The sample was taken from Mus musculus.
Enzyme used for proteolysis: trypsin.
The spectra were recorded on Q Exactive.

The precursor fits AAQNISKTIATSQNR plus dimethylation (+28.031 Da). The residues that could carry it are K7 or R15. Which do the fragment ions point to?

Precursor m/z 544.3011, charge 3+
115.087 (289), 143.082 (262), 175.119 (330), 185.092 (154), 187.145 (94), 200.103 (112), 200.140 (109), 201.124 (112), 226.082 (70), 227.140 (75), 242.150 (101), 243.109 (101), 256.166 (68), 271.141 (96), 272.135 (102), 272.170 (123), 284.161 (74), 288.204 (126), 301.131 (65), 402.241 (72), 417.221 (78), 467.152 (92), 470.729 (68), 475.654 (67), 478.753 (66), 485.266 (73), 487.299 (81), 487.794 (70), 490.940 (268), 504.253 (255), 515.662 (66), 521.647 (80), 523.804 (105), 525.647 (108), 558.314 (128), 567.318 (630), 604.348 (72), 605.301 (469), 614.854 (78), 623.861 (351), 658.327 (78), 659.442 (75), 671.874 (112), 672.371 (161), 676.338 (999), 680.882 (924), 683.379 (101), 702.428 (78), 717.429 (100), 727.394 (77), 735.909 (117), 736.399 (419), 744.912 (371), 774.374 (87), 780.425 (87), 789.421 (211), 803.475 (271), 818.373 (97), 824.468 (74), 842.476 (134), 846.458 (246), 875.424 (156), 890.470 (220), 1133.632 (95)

The modification is assigned to K7: AAQNISK(me2)TIATSQNR. y1 at 175.119, y5 at 605.301 and y6 at 676.338: consistent with K7, not with R15.

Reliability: 0.90
Fragment matches:
175.119,y1
417.221,y3
504.253,y4
605.301,y5
676.338,y6
789.421,y7
890.470,y8
523.804,y9²⁺
1133.632,y10
567.318,y10²⁺
623.861,y11²⁺
680.882,y12²⁺
744.912,y13²⁺
780.425,y14²⁺
143.082,b2
271.141,b3
842.476,b8
671.874,b13²⁺
272.135,y2-NH3
658.327,y6-H2O
558.314,y10-H2O²⁺
614.854,y11-H2O²⁺
672.371,y12-NH3²⁺
735.909,y13-H2O²⁺
736.399,y13-NH3²⁺
824.468,b8-H2O
115.087,a2
200.103,AQ internal
201.124,IS internal
243.109,QN internal